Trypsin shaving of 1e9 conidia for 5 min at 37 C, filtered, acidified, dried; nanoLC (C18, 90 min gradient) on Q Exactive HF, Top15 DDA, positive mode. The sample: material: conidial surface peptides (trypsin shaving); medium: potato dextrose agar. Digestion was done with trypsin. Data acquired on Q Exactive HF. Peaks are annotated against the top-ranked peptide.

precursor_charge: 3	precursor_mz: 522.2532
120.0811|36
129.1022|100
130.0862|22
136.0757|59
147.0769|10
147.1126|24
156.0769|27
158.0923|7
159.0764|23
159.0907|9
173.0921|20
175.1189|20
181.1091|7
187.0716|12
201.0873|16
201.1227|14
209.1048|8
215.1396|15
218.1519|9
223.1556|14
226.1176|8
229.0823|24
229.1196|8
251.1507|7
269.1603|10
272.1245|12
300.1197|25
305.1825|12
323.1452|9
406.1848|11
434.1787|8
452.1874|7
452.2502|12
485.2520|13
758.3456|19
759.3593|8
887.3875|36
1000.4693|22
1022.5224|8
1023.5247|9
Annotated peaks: 120.08 = F immonium, 136.08 = Y immonium, 158.09 = y1-NH3, 175.12 = y1, 215.14 = a2, 323.15 = internal NAH, 452.19 = internal ENAH, 485.25 = y3, 758.35 = y6, 887.39 = y7, 1000.47 = y8
Hits:
#1 IENAHIESGEFYR [0.90]
Mods: none
Theoretical neutral mass: 1563.7318 Da
Error: +3.8 ppm
Cleavages seen: 5 of 12
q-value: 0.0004